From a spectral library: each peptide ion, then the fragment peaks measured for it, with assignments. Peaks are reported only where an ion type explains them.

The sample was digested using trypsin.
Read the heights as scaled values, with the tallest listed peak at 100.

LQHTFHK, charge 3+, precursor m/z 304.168
moz:120.081, y:20, id:Imm-F
moz:130.084, y:43, id:y1-NH3
moz:147.113, y:48, id:y1
moz:242.151, y:7, id:b2
moz:284.169, y:49, id:y2
moz:326.173, y:26, id:y5-H2O²⁺
moz:390.199, y:46, id:y6-H2O²⁺
moz:431.240, y:18, id:y3
moz:532.290, y:46, id:y4
moz:669.353, y:28, id:y5
moz:780.384, y:100, id:y6-NH3
Estimated confidence: very strong, 99%

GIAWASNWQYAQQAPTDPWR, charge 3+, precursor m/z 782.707
moz:101.071, y:9, id:Imm-Q
moz:136.075, y:15, id:Imm-Y
moz:143.118, y:14, id:a2
moz:159.091, y:19, id:Imm-W
moz:171.113, y:12, id:b2
moz:175.119, y:6, id:y1
moz:200.103, y:5, id:internal AQ
moz:207.113, y:2, id:internal YA-CO
moz:230.129, y:3, id:internal AW-CO
moz:235.108, y:2, id:internal YA
moz:242.150, y:8, id:b3
moz:258.124, y:6, id:internal AW
moz:315.144, y:4, id:internal WQ
moz:328.161, y:4, id:internal AQQ
moz:363.167, y:3, id:internal QYA
moz:400.235, y:3, id:a4
moz:421.710, y:2, id:y7²⁺
moz:428.224, y:4, id:b4
moz:441.227, y:3, id:y3-NH3
moz:458.252, y:54, id:y3
moz:471.270, y:3, id:a5
moz:491.226, y:2, id:internal QYAQ
moz:499.262, y:4, id:b5
moz:516.221, y:2, id:internal SNWQ
moz:573.277, y:4, id:y4
moz:674.323, y:8, id:y5
moz:683.315, y:2, id:b7-NH3
moz:754.351, y:3, id:y6-NH3
moz:771.378, y:100, id:y6
moz:825.389, y:2, id:y7-NH3
moz:842.415, y:34, id:y7
moz:869.399, y:3, id:b8-NH3
moz:886.418, y:3, id:b8
moz:952.469, y:2, id:y8-H2O
moz:953.448, y:6, id:y8-NH3
moz:970.473, y:19, id:y8
moz:997.462, y:6, id:b9-NH3
moz:1014.479, y:6, id:b9
moz:1080.523, y:4, id:y9-H2O
moz:1081.511, y:5, id:y9-NH3
moz:1098.530, y:13, id:y9
moz:1160.518, y:3, id:b10-NH3
moz:1169.569, y:10, id:y10
moz:1177.556, y:3, id:b10
moz:1248.584, y:2, id:b11
moz:1332.624, y:7, id:y11
moz:1460.690, y:2, id:y12
Estimated confidence: very strong, 99%